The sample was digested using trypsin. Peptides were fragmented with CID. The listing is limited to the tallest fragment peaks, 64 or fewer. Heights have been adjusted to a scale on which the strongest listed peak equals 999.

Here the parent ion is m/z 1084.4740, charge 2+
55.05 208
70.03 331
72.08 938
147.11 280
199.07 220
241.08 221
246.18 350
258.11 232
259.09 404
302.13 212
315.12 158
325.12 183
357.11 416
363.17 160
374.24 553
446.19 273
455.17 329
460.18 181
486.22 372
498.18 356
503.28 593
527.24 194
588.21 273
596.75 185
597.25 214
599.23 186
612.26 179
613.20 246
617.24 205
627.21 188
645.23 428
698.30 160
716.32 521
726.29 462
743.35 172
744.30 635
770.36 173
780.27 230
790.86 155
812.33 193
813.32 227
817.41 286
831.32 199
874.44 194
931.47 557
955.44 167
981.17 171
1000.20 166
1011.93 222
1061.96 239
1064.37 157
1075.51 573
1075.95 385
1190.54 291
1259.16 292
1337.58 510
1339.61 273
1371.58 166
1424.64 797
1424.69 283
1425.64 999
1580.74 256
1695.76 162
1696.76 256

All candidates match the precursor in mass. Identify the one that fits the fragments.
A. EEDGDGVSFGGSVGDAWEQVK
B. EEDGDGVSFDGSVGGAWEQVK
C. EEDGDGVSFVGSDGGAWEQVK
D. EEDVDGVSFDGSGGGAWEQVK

Answer: D (EEDVDGVSFDGSGGGAWEQVK). Compare the matched b and y ions: 5 for A, 7 for B, 7 for C and 18 for D.

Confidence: firm
Matched peaks:
m/z 246.18: y2
m/z 374.24: y3
m/z 503.28: y4
m/z 817.41: y7
m/z 874.44: y8
m/z 931.47: y9
m/z 1075.51: y11
m/z 1190.54: y12
m/z 1424.64: y14
m/z 1580.74: y16
m/z 790.86: y16++
m/z 1695.76: y17
m/z 955.44: y19++
m/z 259.09: b2
m/z 588.21: b5
m/z 645.23: b6
m/z 744.30: b7
m/z 831.32: b8
m/z 241.08: b2-H2O
m/z 455.17: b4-H2O
m/z 627.21: b6-H2O
m/z 726.29: b7-H2O
m/z 813.32: b8-H2O
m/z 617.24: a6
m/z 1075.95: precursor-NH3++
m/z 258.11: int EQ
m/z 72.08: Imm-V
m/z 1425.64: y14 isotope
m/z 1696.76: y17 isotope